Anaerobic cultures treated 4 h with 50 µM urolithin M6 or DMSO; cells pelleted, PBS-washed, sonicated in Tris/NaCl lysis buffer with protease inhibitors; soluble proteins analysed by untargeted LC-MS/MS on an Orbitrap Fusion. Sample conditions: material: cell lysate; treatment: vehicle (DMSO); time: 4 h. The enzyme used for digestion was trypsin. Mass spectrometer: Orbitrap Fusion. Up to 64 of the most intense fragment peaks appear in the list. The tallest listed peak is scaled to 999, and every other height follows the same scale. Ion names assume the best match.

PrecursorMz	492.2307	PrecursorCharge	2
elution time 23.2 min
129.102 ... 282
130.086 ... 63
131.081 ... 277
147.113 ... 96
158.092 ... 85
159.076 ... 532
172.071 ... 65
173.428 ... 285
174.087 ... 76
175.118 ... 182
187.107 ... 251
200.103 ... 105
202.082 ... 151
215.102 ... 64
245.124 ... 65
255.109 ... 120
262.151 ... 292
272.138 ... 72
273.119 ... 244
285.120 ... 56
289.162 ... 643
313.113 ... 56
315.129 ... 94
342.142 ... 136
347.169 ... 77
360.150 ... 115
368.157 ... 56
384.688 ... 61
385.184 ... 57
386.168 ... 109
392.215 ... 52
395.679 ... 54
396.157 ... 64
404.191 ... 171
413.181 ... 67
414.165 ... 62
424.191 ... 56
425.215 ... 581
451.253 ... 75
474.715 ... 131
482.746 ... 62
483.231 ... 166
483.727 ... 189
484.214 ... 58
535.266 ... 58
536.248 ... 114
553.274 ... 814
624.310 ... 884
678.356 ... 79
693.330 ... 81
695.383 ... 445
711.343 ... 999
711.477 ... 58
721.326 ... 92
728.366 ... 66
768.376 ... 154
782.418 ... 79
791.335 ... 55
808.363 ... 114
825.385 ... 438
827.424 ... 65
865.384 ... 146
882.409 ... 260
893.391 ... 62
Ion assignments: 175.12 y1; 262.15 y2; 425.22 y3; 553.27 y4; 624.31 y5; 711.34 y6; 825.39 y7; 882.41 y8; 159.08 b2; 273.12 b3; 360.15 b4; 158.09 y1-NH3; 535.27 y4-H2O; 536.25 y4-NH3; 693.33 y6-H2O; 347.17 y6-H2O²⁺; 808.36 y7-NH3; 404.19 y7-H2O²⁺; 865.38 y8-NH3; 255.11 b3-H2O; 342.14 b4-H2O; 413.18 b5-H2O; 414.17 b5-NH3; 791.34 b8-H2O; 131.08 a2; 245.12 a3; 172.07 internal-GN; 174.09 internal-NS-CO; 200.10 internal-AQ; 202.08 internal-NS
Shortlist:
* TGNSAQYSR: 99%
Calculated monoisotopic mass: 982.4468 Da | Mass error: +0.0 ppm | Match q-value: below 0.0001 | Protein match: Glucan-binding YG repeat protein (ABID13_002358, A0ABV2FXF9) | Protein positions: 278-286 | Order not shown by the fragments: none